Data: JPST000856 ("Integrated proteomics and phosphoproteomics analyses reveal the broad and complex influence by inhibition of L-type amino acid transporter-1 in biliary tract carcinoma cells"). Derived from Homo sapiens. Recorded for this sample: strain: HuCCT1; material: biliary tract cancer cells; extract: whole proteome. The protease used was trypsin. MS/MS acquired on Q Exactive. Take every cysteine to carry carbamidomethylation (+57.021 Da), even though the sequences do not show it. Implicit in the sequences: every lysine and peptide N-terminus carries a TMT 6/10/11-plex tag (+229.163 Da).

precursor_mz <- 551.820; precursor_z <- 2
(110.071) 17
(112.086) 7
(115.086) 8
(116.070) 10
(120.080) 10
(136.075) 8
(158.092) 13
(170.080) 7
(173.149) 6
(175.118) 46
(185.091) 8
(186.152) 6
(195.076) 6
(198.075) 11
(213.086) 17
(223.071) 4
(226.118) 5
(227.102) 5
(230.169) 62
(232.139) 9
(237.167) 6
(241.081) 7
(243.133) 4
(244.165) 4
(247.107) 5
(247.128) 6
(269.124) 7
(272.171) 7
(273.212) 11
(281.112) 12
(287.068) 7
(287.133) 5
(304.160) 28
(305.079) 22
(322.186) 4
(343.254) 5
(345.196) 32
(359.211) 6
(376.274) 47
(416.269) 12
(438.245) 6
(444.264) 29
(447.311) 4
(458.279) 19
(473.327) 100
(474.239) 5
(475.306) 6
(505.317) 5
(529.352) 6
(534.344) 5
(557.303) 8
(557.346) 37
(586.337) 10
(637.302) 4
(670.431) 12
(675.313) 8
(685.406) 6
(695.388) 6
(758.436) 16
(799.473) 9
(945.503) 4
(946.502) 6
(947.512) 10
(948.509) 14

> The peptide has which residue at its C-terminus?
Arginine, i.e. R.

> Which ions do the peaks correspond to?
175.12: y1 +R
304.16: y2 +E
758.44: y6
345.20: b1 +D
444.26: b2 +V
557.35: b3 +L
670.43: b4 +L
799.47: b5 +E
158.09: y1-NH3
287.13: y2-NH3
416.27: a2
529.35: a3
112.09: immonium R-NH3
230.17: tag ion

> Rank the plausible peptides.
DVLLEER - near certain, 99%

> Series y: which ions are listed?
y1, y2 and y6.

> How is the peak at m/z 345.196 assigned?
The m/z 345.196 peak is b1, meaning the first residue (D), charge 1+.